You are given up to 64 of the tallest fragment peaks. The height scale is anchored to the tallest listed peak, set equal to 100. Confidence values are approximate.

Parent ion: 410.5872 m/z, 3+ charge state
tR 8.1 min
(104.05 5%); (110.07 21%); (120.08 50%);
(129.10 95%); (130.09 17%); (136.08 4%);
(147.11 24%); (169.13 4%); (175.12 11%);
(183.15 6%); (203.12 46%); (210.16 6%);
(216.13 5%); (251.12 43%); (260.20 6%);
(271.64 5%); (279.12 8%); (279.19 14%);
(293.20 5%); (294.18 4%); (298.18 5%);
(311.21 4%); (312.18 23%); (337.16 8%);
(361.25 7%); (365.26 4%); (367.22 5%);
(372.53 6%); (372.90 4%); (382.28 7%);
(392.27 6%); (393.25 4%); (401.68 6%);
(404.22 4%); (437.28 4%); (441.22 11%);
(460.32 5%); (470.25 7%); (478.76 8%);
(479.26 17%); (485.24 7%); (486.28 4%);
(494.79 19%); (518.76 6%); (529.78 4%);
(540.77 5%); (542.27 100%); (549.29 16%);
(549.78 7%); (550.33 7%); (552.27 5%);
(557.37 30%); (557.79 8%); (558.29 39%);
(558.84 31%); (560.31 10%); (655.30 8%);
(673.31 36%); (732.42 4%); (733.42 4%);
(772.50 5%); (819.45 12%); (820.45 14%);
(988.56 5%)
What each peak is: y1 +K 147.11, y2 +L 260.20, y3 +T 361.25, y4 +V 460.32, y5 +P 557.37, y5^2+ 279.19, y7 +SK 772.50, y8^2+ +T 437.28, y9 +D 988.56, y9^2+ 494.79, y10^2+ +K 558.84, y1-H2O 129.10, y1-NH3 130.09, y9-NH3^2+ 486.28, y10-NH3^2+ 550.33
Potential peptides: {"IKDTSKPVTLK": 0.99}
Formula: C55H100N14O17; Precursor mass error: +0.6 ppm; Matched intensity: 30%; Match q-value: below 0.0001; Taxon: Methanococcus maripaludis; Neutral mass: 1228.740 Da

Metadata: The study's record names Nitratidesulfovibrio vulgaris str. Hildenborough and Methanococcus maripaludis S2. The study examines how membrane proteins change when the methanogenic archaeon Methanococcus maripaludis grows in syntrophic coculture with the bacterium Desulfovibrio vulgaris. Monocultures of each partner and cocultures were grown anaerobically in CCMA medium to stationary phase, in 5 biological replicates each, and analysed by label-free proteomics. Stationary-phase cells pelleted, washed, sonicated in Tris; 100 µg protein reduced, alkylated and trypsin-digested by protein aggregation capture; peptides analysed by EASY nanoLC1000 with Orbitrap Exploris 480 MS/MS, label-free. Sample conditions: treatment: monoculture; material: whole cells; medium: CCMA medium, anaerobic, 37 °C; time: stationary phase. Enzyme: trypsin. The fragmentation method was HCD, and the measurements were made on Orbitrap Exploris 480.